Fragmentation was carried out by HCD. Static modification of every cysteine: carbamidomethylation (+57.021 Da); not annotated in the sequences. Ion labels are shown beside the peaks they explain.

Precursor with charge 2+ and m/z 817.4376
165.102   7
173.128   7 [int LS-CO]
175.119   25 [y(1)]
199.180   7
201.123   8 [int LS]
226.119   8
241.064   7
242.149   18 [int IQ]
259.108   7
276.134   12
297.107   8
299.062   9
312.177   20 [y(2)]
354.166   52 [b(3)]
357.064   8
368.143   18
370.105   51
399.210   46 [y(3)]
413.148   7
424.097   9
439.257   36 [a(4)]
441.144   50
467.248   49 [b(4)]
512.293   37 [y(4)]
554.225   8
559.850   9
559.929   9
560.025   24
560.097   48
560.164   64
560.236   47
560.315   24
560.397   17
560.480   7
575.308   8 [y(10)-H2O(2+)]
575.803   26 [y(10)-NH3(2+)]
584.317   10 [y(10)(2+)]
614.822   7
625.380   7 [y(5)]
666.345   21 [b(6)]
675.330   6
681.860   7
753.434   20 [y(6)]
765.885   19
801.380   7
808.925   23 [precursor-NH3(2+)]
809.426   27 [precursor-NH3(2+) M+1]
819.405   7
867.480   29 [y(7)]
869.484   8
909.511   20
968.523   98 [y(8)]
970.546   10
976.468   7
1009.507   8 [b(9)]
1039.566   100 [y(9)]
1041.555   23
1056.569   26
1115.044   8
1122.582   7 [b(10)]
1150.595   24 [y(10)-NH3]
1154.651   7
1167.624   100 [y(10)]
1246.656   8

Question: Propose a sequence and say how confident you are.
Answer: [-17.0265]-QELIQATNQILSHR
Reliability: very strong

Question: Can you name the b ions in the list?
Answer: b3, b4, b6, b9 and b10.

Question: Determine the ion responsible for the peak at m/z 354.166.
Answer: Assignment for m/z 354.166: b(3), i.e. the first 3 residues (QEL), charge 1+.

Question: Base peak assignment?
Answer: m/z 1167.624 is y(10): the last 10 residues (QATNQILSHR), charge 1+.